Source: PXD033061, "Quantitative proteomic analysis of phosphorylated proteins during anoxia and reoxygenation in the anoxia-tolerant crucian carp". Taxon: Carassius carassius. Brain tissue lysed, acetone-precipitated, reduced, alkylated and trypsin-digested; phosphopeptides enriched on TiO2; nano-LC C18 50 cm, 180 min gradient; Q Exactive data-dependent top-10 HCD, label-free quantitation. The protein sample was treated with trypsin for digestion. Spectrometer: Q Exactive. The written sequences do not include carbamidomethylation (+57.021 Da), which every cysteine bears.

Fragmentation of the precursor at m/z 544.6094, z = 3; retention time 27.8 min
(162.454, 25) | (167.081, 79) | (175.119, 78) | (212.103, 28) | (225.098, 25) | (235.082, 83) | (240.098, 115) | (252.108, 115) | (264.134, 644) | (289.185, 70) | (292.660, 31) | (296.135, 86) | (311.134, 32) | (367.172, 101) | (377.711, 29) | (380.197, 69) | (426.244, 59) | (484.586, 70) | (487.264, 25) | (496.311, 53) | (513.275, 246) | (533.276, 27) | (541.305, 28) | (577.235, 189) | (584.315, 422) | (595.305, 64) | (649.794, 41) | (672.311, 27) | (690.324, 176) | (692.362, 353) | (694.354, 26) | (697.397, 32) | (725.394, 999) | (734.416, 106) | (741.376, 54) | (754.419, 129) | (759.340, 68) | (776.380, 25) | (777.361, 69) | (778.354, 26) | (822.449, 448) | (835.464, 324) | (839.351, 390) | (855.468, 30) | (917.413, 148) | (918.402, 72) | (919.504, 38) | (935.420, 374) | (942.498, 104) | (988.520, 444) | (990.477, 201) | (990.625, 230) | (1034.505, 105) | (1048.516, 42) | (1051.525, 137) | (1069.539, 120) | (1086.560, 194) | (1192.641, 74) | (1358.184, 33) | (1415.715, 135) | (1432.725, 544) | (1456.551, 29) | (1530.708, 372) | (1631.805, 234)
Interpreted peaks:
  289.185 y3
  426.244 y4
  513.275 y5
  584.315 y6
  292.660 y6++
  697.397 y7
  754.419 y8
  377.711 y8++
  855.468 y9
  942.498 y10
  1192.641 y12
  240.098 b2
  311.134 b3
  577.235 b5
  690.324 b6
  777.361 b7
  935.420 b9
  1048.516 b10
  672.311 b13++
  759.340 b7-H2O
  917.413 b9-H2O
  918.402 b9-NH3
  212.103 a2
  1631.805 precursor
  296.135 int. ASH
  367.172 int. ASHA
Likeliest peptide: [Gln->pyro-Glu]-QQAEHLSTGLASHAAK
Match probability: 99%
PTMs: cyclisation to pyroglutamate on the N-terminus
Elemental formula: C69H110N22O24
Cleavages seen: 12 of 15
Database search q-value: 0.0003
Observed mass: 1630.806 Da
Order not fixed by the main ion series: Q1-Q2, A14-K16